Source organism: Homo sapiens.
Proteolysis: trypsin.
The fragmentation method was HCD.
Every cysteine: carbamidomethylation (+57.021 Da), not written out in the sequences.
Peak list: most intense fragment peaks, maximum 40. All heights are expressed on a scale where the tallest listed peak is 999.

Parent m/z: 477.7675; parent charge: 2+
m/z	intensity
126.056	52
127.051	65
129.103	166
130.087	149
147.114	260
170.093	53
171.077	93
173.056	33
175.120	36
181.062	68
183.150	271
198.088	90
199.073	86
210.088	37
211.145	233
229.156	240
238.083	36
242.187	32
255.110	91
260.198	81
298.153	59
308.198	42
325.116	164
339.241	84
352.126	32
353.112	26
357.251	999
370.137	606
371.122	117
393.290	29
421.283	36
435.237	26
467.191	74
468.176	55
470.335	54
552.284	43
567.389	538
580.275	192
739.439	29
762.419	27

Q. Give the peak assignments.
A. {"y1": 147.114, "y2": 260.198, "y3": 357.251, "y4": 470.335, "y5": 567.389, "y7": 739.439, "y1-18": 129.103, "y1-17": 130.087, "y2-18": 242.187, "y3-18": 339.241, "b2-18": 198.088, "b2-17": 199.073, "b3-18": 255.110, "b4-18": 370.137, "b4-17": 371.122, "b5-18": 467.191, "b5-17": 468.176, "b6-18": 580.275, "GD internal": 173.056, "PL-28 internal": 183.150, "PL internal": 211.145, "PLP internal": 308.198, "PLPL internal": 421.283}

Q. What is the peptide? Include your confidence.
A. QSGDPLPLK
How sure: high

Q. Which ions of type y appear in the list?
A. y1, y2, y3, y4, y5 and y7.

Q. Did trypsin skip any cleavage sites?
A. Zero.

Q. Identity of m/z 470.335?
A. The peak at m/z 470.335 comes from y4, that is, the last 4 residues (LPLK), charge 1+.

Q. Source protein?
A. Zinc finger protein 394 (ZNF394, Q53GI3), residues 246 to 254.